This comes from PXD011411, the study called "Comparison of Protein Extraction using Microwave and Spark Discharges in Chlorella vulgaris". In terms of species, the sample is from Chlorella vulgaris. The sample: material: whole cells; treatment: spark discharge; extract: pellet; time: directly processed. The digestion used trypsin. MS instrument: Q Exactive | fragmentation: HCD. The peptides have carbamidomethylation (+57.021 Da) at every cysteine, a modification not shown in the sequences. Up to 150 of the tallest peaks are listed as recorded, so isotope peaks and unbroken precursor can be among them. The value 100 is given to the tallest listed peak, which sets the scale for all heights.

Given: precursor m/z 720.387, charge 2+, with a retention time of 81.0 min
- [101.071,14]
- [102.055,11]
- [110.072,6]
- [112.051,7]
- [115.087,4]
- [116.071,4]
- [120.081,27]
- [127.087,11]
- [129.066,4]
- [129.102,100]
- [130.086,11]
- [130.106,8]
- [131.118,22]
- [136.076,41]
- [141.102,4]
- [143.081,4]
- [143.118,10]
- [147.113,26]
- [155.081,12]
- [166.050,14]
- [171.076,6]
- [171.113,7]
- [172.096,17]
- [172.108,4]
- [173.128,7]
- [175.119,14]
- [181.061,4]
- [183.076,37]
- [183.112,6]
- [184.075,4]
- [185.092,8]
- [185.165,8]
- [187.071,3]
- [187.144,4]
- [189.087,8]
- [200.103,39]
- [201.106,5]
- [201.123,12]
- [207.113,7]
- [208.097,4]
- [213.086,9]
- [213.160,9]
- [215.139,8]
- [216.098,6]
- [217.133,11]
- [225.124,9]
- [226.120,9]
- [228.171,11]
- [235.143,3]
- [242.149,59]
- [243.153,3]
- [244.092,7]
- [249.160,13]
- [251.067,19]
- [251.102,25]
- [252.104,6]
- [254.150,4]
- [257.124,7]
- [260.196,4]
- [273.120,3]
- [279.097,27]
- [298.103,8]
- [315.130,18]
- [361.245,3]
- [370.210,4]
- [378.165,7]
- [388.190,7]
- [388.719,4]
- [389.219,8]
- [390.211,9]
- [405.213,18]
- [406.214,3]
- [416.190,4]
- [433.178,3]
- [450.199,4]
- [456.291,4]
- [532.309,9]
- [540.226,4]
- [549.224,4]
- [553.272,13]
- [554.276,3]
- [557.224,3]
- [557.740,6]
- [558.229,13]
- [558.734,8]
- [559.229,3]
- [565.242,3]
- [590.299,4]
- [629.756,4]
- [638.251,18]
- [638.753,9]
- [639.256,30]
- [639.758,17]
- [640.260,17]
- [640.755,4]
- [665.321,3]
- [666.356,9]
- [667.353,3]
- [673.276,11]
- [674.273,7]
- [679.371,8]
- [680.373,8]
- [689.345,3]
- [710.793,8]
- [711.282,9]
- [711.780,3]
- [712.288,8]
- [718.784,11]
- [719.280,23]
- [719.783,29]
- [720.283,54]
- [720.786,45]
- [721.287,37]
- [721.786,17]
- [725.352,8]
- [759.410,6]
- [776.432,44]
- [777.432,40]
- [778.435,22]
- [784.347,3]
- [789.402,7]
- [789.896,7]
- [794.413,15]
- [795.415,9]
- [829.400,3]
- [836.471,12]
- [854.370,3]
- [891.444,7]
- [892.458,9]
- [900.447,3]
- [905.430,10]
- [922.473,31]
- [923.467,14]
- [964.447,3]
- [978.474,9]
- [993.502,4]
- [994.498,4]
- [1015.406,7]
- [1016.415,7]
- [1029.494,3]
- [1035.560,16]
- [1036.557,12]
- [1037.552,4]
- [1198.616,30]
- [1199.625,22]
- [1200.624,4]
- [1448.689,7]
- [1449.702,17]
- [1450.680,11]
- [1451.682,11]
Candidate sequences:
1. LQYIQQLYSQR (high)
Modified residues: none; Calculated mass: 1438.7569 Da; Backbone bonds with an ion: 8 of 10; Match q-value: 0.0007
Identified fragments: 242.149 -> b2, 136.076 -> imm. Y, 922.473 -> y7, 1198.616 -> y9, 1199.625 -> y9 isotope, 405.213 -> b3, 1035.560 -> y8, 794.413 -> y6, 101.071 -> imm. Q, 175.119 -> y1, 553.272 -> y4, 1036.557 -> y8 isotope, 795.415 -> y6 isotope, 390.211 -> y3, 666.356 -> y5, 225.124 -> b2-17, 388.190 -> b3-17, 1200.624 -> y9 2nd isotope, 370.210 -> int. IQQ, 1037.552 -> y8 2nd isotope, 667.353 -> y5 isotope, 243.153 -> b2 isotope, 406.214 -> b3 isotope, 554.276 -> y4 isotope